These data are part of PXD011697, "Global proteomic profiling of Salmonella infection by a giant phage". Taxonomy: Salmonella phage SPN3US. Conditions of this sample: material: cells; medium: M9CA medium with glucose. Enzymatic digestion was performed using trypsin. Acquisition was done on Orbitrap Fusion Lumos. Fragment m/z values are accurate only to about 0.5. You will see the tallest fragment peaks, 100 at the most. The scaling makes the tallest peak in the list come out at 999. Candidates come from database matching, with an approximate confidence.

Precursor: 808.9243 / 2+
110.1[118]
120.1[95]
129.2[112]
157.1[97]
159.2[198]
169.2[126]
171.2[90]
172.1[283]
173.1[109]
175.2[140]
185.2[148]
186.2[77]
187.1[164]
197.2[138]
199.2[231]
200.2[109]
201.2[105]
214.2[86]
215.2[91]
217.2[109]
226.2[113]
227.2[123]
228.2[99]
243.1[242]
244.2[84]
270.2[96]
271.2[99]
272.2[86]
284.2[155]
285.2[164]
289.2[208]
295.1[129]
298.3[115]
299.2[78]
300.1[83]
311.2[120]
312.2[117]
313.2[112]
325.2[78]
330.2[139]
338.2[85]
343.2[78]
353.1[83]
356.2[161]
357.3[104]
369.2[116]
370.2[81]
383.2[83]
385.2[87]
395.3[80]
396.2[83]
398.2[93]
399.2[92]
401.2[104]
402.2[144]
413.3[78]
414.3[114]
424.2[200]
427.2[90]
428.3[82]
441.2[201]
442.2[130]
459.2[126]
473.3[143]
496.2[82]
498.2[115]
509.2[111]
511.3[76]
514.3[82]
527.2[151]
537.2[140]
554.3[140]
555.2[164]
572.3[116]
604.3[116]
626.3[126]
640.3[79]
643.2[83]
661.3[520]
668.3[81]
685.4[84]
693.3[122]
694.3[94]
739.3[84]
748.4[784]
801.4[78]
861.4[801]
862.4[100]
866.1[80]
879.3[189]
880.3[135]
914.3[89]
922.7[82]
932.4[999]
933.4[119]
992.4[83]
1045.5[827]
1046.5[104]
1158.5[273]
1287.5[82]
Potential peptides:
* GNASEILALSGMALGGR - 99%
Modifications: none | Molecular formula: C67H117N21O23S | Precursor mass error: -0.7 ppm | Intensity explained: 48% | Bond coverage: 14 of 16 | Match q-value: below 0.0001 | Precursor neutral mass: 1615.834 Da | Residues the ladder does not order: G1-N2
Marked peaks: {"y1": 175.2, "y3": 289.2, "y4": 402.2, "y5": 473.3, "y6": 604.3, "y7": 661.3, "y8": 748.4, "y9": 861.4, "y10": 932.4, "y11": 1045.5, "y12": 1158.5, "b2": 172.1, "b3": 243.1, "b4": 330.2, "b5": 459.2, "b6": 572.3, "b7": 685.4, "y1-H2O": 157.1, "y2-H2O": 214.2, "y3-H2O": 271.2, "y4-NH3": 385.2, "b5-H2O": 441.2, "b6-H2O": 554.3, "b6-NH3": 555.2, "b7-NH3": 668.3, "b8-NH3": 739.3, "y9 M+1": 862.4, "y10 M+1": 933.4, "y11 M+1": 1046.5}